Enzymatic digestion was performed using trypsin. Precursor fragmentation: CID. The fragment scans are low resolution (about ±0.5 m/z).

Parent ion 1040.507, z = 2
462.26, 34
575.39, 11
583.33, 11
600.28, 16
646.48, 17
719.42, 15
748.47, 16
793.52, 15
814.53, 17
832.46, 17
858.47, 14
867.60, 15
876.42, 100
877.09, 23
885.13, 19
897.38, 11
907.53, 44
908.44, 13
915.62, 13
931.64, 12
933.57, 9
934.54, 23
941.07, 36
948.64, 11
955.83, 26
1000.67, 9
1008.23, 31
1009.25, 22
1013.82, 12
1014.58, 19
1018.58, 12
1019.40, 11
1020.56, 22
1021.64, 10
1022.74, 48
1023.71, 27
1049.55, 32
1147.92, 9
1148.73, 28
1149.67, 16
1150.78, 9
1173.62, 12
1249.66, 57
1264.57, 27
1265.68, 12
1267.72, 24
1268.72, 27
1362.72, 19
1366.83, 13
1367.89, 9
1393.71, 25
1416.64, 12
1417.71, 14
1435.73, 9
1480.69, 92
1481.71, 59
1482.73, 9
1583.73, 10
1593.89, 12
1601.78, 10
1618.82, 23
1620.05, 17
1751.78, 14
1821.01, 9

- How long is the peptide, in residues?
  Number of residues: 19.

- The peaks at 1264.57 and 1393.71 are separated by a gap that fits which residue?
  They sit 129.14 apart, and that matches glutamate (E) (residue mass 129.04).

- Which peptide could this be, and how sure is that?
  IASTNISEDELNM(+15.99)AISDIK
Probability: 0.99

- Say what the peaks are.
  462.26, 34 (y4)
575.39, 11 (y5)
583.33, 11 (b6-NH3)
600.28, 16 (b6)
646.48, 17 (y6)
719.42, 15 (?)
748.47, 16 (?)
793.52, 15 (y7)
814.53, 17 (?)
832.46, 17 (?)
858.47, 14 (?)
867.60, 15 (?)
876.42, 100 (?)
877.09, 23 (?)
885.13, 19 (?)
897.38, 11 (?)
907.53, 44 (y8)
908.44, 13 (y8 isotope)
915.62, 13 (?)
931.64, 12 (?)
933.57, 9 (?)
934.54, 23 (?)
941.07, 36 (?)
948.64, 11 (y17 2+)
955.83, 26 (?)
1000.67, 9 (?)
1008.23, 31 (?)
1009.25, 22 (?)
1013.82, 12 (?)
1014.58, 19 (?)
1018.58, 12 (?)
1019.40, 11 (?)
1020.56, 22 (y9)
1021.64, 10 (y9 isotope)
1022.74, 48 (?)
1023.71, 27 (?)
1049.55, 32 (?)
1147.92, 9 (?)
1148.73, 28 (?)
1149.67, 16 (?)
1150.78, 9 (?)
1173.62, 12 (b11)
1249.66, 57 (?)
1264.57, 27 (y11)
1265.68, 12 (y11 isotope)
1267.72, 24 (?)
1268.72, 27 (?)
1362.72, 19 (?)
1366.83, 13 (?)
1367.89, 9 (?)
1393.71, 25 (y12)
1416.64, 12 (b13-H2O)
1417.71, 14 (b13-NH3)
1435.73, 9 (?)
1480.69, 92 (y13)
1481.71, 59 (y13 isotope)
1482.73, 9 (?)
1583.73, 10 (?)
1593.89, 12 (y14)
1601.78, 10 (b15-NH3)
1618.82, 23 (b15)
1620.05, 17 (?)
1751.78, 14 (?)
1821.01, 9 (?)

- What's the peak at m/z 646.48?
  The ion observed at m/z 646.48 is y6. It represents the last 6 residues (AISDIK), charge 1+.

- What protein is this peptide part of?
  ABC-type Na+ efflux pump, permease component (SAMN02745229_03654, A0A1M6E468, Butyrivibrio fibrisolvens), residues 157 to 175.